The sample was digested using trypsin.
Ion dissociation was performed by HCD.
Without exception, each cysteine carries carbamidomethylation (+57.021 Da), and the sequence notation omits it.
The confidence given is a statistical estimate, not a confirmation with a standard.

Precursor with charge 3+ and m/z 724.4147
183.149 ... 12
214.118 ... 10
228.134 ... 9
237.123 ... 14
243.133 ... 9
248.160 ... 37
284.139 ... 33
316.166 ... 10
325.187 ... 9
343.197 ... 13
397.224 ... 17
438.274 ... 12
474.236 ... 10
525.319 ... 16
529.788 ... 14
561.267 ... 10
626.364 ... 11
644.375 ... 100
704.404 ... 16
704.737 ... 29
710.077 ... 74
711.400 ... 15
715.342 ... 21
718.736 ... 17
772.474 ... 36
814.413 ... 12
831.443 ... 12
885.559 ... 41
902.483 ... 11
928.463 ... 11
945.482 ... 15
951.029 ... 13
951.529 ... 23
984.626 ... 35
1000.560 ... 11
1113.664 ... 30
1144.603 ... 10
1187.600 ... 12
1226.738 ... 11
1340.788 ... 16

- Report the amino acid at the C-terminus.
  K, lysine.

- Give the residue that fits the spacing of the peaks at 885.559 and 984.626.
  Here the gap is 99.067, a match for valine (V) with its residue mass of 99.068.

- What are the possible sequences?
  [Carbamyl]-KVDMSKVNLEVIKPWITK
Certainty: 99%

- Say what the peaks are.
  m/z 644.375: y5
m/z 885.559: y7
m/z 248.160: y2
m/z 772.474: y6
m/z 984.626: y8
m/z 284.139: internal PW
m/z 1113.664: y9
m/z 951.529: y16 2+ 13C
m/z 715.342: b6-NH3
m/z 718.736: prec-NH3 3+
m/z 397.224: internal PWI
m/z 1340.788: y11
m/z 525.319: internal IKPW
m/z 945.482: b8
m/z 529.788: b9 2+
m/z 951.029: y16 2+
m/z 814.413: b7-NH3
m/z 831.443: b7
m/z 1187.600: b10
m/z 626.364: y5-H2O
m/z 928.463: b8-NH3
m/z 1226.738: y10
m/z 1000.560: y17 2+
m/z 214.118: internal VN
m/z 243.133: internal LE
m/z 228.134: internal NL

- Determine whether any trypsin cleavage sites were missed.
  The missed-cleavage count is 2, with no cut after K1 and K6.

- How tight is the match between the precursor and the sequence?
  m/z (calc) = 724.4134; error = +1.8 ppm.

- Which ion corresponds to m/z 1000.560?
  The ion y17 2+ gives the peak at m/z 1000.560; it corresponds to the last 17 residues (VDMSKVNLEVIKPWITK), charge 2+.

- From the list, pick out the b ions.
  b7, b8, b9 and b10.